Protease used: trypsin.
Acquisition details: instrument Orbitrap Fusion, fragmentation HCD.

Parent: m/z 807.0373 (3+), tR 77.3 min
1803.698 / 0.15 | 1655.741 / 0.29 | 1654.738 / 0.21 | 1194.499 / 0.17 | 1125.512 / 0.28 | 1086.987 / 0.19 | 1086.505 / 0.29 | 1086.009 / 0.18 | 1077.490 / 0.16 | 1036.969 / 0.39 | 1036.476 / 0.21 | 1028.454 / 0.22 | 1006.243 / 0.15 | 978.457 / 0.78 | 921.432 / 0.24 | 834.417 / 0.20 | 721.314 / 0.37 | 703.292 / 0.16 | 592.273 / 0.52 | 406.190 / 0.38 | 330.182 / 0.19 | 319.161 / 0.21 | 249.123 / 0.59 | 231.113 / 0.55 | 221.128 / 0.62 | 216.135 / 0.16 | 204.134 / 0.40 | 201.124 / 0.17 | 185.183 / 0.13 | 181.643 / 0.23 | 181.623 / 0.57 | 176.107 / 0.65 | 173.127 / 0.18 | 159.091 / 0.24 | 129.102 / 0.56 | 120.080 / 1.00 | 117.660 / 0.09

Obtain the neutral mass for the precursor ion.
Result 2418.090 Da; calc: (m/z − 1.00728) × 3.

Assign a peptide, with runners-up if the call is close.
1. FTVDSSKPSGSNSFGSIEWSDGK | 0.99

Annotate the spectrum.
120.08 [imm(F)], 129.10 [y1-H2O], 159.09 [imm(W)], 173.13 [TV-CO internal], 201.12 [TV internal], 204.13 [y2], 216.14 [SK internal], 221.13 [a2], 231.11 [b2-H2O], 249.12 [b2], 319.16 [y3], 330.18 [b3-H2O], 406.19 [y4], 592.27 [y5], 703.29 [y6-H2O], 721.31 [y6], 921.43 [y8], 978.46 [y9], 1036.48 [y20²⁺], 1036.97 [y20²⁺ M+1], 1077.49 [y21-NH3²⁺], 1086.01 [y21²⁺], 1086.51 [y21²⁺ M+1], 1125.51 [y10], 1654.74 [y16], 1655.74 [y16 M+1]

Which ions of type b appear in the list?
b2.

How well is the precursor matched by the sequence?
The mass error is -3.1 ppm, as the calculated m/z is 807.0398.

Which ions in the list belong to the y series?
y2, y3, y4, y5, y6, y8, y9, y10, y16, y20 and y21.